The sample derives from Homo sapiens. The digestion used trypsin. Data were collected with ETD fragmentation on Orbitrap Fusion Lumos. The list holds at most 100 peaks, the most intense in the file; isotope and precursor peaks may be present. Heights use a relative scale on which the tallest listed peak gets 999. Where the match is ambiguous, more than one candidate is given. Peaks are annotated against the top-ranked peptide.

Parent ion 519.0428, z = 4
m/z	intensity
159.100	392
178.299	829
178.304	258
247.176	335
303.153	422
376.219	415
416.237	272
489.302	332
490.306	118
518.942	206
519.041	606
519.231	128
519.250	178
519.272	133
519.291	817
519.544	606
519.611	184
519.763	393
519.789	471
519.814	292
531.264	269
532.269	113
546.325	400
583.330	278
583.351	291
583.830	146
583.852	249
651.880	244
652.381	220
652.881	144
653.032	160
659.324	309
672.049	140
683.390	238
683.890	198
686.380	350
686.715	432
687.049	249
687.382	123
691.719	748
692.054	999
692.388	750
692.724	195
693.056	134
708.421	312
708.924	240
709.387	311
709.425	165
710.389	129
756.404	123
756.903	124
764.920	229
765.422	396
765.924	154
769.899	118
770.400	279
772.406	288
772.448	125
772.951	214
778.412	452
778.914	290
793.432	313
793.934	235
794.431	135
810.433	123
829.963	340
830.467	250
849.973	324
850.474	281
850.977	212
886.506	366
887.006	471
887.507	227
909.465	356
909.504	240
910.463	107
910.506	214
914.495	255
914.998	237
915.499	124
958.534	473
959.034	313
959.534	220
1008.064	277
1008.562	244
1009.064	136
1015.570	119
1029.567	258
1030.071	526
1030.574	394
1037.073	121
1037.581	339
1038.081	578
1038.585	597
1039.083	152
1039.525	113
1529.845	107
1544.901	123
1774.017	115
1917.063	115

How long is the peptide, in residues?
18 amino acid residues.

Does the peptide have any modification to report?
No.

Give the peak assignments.
159.100: z1
247.176: c2
303.153: z3
376.219: c3
416.237: z4
489.302: c4
490.306: c4 iso1
519.041: precursor++++
531.264: z5
532.269: z5+H
546.325: c5
583.330: z10++
583.351: c10++
583.830: z10++ iso1
583.852: c10++ iso1
651.880: c11++
652.381: c11++ iso1
652.881: c11++ iso2
659.324: z6
691.719: precursor+++
692.054: precursor+++ iso1
692.388: precursor+++ iso2
692.724: precursor+++ iso3
708.421: c12++
708.924: c12++ iso1
709.387: c6
709.425: c12++ iso2
710.389: c6 iso1
764.920: z13++
765.422: z13++ iso1
765.924: z13++ iso2
772.406: z7
772.448: c13++
772.951: c13++ iso1
793.432: z14++
793.934: z14++ iso1
794.431: z14++ iso2
810.433: c7
829.963: c14++
830.467: c14++ iso1
849.973: z15++
850.474: z15++ iso1
850.977: z15++ iso2
886.506: c15++
887.006: c15++ iso1
887.507: c15++ iso2
909.465: z8
909.504: c8
910.463: z8 iso1
910.506: c8 iso1
914.495: z16++
914.998: z16++ iso1
915.499: z16++ iso2
958.534: c17++
959.034: c17++ iso1
959.534: c17++ iso2
1037.073: precursor++
1529.845: z13+H

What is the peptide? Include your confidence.
TKELGYTVKKHLQDLSGR (confident, 99%)